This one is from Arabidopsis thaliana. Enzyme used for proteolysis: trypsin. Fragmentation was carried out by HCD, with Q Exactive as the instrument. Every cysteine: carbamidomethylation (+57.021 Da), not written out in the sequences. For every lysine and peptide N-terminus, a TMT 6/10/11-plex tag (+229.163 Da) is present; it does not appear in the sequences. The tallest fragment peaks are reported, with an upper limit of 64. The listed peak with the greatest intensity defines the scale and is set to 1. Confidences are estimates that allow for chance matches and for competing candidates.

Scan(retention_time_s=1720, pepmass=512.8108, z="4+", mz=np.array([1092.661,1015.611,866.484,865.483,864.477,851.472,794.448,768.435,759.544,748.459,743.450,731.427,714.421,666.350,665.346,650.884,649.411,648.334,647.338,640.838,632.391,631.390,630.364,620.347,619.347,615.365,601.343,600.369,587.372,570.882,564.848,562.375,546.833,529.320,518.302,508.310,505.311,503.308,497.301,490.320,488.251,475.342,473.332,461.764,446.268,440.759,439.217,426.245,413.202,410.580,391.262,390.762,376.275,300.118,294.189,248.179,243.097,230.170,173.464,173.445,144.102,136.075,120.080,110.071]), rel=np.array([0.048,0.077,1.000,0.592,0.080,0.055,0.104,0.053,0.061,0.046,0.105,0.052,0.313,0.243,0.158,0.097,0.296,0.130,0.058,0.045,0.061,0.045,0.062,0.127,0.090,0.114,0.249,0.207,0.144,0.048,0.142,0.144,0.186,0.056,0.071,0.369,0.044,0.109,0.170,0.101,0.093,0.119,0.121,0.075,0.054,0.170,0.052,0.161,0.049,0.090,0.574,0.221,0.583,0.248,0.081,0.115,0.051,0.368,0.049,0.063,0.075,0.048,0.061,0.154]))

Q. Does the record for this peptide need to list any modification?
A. No, there is none to report.

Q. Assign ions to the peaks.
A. 376.275 = y1; 475.342 = y2; 562.375 = y3; 649.411 = y4; 529.320 = b3; 630.364 = b4; 743.450 = b5; 440.759 = b6 2+; 497.301 = b7 2+; 1092.661 = b8; 546.833 = b8 2+; 615.365 = b9 2+; 410.580 = b9 3+; 650.884 = b10 2+; 631.390 = y4-H2O; 508.310 = precursor-H2O 4+; 110.071 = Imm-H; 230.170 = tag ion

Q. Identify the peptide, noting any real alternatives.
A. LADTLHLVHAVSSVK
Chance of being right: 0.99